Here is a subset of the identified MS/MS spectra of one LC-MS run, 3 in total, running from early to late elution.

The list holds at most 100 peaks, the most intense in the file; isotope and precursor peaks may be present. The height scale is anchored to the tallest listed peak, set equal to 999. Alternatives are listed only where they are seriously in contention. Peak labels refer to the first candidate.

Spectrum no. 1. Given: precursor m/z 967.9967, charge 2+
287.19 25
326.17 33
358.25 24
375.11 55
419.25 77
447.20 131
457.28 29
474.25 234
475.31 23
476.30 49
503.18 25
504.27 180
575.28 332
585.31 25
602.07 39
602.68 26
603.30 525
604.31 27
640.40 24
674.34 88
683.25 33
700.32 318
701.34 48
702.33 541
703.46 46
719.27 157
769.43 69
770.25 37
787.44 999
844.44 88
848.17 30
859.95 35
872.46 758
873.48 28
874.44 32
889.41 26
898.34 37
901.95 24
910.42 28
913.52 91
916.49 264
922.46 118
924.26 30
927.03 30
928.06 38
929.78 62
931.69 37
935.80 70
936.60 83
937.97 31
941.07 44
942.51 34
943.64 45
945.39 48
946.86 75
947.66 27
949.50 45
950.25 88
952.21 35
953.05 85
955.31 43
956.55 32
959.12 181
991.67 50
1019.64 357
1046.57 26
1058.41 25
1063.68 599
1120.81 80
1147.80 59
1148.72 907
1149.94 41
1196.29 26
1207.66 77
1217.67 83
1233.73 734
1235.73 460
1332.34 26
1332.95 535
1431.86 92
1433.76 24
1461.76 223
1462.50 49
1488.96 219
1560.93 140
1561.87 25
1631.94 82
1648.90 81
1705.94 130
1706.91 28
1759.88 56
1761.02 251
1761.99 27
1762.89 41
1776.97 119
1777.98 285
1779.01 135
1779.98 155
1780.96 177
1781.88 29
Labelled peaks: 375.11 [y3 +AER], 474.25 [y4 +V], 700.32 [y6 +PE], 787.44 [y7 +S], 916.49 [y8 +E], 1063.68 [y9 +F], 1233.73 [y10 +K(ac)], 1332.95 [y11 +V], 1431.86 [y12 +V], 1488.96 [y13 +G], 1648.90 [y14 +C(cam)], 447.20 [b2 +(tmt)-GC(cam)], 504.27 [b3 +G], 702.33 [b5 +VV], 872.46 [b6 +K(ac)], 1019.64 [b7 +F], 1148.72 [b8 +E], 1235.73 [b9 +S], 1461.76 [b11 +PE], 1560.93 [b12 +V], 1631.94 [b13 +A], 1761.02 [b14 +E], 358.25 [y3-NH3], 457.28 [y4-NH3], 769.43 [y7-H2O], 1046.57 [y9-NH3], 1217.67 [b9-H2O], 419.25 [a2], 476.30 [a3], 674.34 [a5], 844.44 [a6], 991.67 [a7], 1207.66 [a9], 1433.76 [a11], 575.28 [b8(2+) or a4], 603.30 [y5 or b4], 959.12 [precursor-H2O(2+)], 475.31 [y4 iso1], 701.34 [y6 iso1], 703.46 [b5 iso1], 770.25 [y7-H2O iso1], 873.48 [b6 iso1], 1561.87 [b12 iso1], 1761.99 [b14 iso1]
Sequences that fit:
- (tmt)-GC(cam)GVVK(ac)FESPEVAER | 99%

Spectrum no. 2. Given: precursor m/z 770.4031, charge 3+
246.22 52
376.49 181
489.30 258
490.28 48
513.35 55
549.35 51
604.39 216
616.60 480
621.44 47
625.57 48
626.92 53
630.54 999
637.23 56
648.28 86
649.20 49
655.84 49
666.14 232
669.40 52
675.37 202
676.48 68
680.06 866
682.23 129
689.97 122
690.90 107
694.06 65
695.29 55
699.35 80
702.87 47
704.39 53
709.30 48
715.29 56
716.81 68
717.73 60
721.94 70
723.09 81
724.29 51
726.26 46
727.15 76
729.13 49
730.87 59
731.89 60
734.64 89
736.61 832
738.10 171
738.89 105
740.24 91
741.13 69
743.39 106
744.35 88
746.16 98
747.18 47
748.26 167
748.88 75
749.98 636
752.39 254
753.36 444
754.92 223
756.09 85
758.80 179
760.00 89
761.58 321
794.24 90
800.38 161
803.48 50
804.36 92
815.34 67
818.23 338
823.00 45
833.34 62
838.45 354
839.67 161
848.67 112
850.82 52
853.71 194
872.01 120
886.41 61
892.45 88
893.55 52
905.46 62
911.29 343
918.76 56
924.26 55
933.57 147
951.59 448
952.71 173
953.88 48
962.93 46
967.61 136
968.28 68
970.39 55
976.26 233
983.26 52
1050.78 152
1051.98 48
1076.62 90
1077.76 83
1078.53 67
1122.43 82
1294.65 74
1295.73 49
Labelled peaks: 489.30 [y2 +IK(tmt)], 604.39 [y3 +D], 675.37 [y4 +A], 838.45 [y5 +Y], 951.59 [y6 +L], 702.87 [y10(2+)], 905.46 [b5], 1122.43 [b7 +C(cam)G], 630.54 [b8(2+) +H], 680.06 [b9(2+) +V], 736.61 [b10(2+) +L], 818.23 [b11(2+) +Y], 853.71 [b12(2+) +A], 911.29 [b13(2+) +D], 967.61 [b14(2+) +I], 933.57 [y6-H2O], 490.28 [y2 iso1], 676.48 [y4 iso1], 952.71 [y6 iso1]
Sequences that fit:
- (tmt)-DK(ac)FNEC(cam)GHVLYADIK(tmt) | 99%

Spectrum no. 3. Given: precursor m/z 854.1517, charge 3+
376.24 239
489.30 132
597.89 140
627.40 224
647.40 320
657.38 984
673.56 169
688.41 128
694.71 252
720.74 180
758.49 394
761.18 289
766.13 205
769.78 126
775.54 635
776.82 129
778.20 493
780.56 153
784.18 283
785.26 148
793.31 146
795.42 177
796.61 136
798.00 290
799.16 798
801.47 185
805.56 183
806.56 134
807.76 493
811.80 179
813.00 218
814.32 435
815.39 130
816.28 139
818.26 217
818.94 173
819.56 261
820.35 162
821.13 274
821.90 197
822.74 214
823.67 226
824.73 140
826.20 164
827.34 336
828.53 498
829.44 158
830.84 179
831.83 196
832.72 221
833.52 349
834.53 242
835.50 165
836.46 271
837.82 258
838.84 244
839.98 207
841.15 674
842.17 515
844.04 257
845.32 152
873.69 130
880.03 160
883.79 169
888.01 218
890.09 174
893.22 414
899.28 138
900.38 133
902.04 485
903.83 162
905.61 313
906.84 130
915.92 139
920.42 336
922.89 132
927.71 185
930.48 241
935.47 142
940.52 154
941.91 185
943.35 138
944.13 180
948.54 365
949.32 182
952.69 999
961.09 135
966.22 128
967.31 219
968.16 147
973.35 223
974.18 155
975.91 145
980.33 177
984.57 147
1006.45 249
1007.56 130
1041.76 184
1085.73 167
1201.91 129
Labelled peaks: 376.24 [y1 +K(tmt)], 489.30 [y2 +I], 657.38 [y4 +PA], 758.49 [y5 +T], 905.61 [y6 +F], 1006.45 [y7 +T], 627.40 [b4], 597.89 [b9(2+)], 647.40 [b10(2+) +V], 778.20 [b12(2+) +FN], 828.53 [b13(2+) +T], 902.04 [b14(2+) +F], 952.69 [b15(2+) +T], 1007.56 [y7 iso1]
Sequences that fit:
- (tmt)-SGRPTFFTAVFNTFTPAIK(tmt) | 99%

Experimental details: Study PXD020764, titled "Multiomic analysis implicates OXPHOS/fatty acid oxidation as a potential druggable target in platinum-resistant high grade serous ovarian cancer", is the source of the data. Sampled organism(s): Homo sapiens. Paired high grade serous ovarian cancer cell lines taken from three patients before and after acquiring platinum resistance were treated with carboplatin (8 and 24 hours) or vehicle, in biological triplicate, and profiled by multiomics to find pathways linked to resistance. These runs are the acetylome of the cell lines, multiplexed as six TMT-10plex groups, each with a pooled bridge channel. Experimental condition: material: cells; health: high grade serous ovarian cancer; extract: acetyl-lysine peptide enrichment (acetylome); multiplexed conditions: cell line pairs (platinum-sensitive and resistant), carboplatin 8 h, 24 h or vehicle, plus bridge channel. Proteolysis: trypsin. Which instrument and fragmentation? Orbitrap Fusion and CID. Fragment m/z values are accurate only to about 0.5.